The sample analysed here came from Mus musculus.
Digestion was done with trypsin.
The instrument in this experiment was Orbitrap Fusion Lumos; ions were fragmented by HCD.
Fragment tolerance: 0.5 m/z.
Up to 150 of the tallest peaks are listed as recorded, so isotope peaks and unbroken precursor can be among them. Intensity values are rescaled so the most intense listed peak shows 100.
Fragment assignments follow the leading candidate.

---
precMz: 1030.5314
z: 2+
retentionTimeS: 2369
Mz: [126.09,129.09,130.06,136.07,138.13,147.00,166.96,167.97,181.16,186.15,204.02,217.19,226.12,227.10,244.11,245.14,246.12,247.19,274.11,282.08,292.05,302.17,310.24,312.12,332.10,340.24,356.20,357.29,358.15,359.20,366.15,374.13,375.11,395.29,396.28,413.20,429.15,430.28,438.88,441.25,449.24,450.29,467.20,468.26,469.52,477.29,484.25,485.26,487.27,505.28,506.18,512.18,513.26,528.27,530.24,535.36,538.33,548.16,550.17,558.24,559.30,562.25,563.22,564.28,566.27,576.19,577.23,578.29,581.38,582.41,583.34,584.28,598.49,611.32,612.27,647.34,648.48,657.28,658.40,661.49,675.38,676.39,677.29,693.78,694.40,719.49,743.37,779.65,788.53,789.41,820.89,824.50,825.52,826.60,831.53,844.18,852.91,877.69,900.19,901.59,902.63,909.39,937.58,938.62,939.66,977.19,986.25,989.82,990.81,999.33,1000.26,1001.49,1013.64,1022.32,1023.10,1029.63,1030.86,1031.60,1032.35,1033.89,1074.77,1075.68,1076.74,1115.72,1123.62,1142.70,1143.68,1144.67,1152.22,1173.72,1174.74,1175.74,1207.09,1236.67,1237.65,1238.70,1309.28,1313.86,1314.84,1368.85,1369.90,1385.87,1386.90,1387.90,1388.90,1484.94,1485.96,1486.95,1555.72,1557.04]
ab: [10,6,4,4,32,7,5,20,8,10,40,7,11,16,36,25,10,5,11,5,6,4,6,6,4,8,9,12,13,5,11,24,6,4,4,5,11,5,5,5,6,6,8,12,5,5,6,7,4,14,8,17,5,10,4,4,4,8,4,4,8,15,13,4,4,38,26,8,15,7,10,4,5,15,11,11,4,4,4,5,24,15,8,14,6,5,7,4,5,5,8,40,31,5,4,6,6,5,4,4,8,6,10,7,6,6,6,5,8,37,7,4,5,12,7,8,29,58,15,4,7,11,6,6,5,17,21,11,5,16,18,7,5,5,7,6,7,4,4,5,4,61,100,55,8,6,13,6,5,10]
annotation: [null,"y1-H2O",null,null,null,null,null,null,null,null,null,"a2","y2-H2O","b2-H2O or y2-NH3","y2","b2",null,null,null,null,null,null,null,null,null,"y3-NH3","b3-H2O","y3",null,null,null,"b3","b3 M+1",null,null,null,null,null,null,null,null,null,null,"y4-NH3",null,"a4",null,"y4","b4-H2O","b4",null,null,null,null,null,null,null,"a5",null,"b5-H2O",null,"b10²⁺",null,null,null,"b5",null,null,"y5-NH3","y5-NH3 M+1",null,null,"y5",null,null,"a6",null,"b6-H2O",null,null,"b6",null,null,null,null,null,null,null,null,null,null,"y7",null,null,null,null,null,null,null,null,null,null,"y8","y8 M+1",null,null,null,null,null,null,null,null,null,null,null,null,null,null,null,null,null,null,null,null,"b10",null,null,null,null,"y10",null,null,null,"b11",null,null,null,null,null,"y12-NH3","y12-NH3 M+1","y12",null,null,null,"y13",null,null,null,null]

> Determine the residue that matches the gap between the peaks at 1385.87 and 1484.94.
A gap of 99.07 fits valine (V), residue mass 99.07.

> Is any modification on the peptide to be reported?
Yes. Modification entry: oxidation on M1.

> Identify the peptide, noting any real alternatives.
M[+15.9949]PEMAVPDVHLPELQLPK (confidence 0.98)

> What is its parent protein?
Periaxin (Prx, O55103), residues 596 to 613.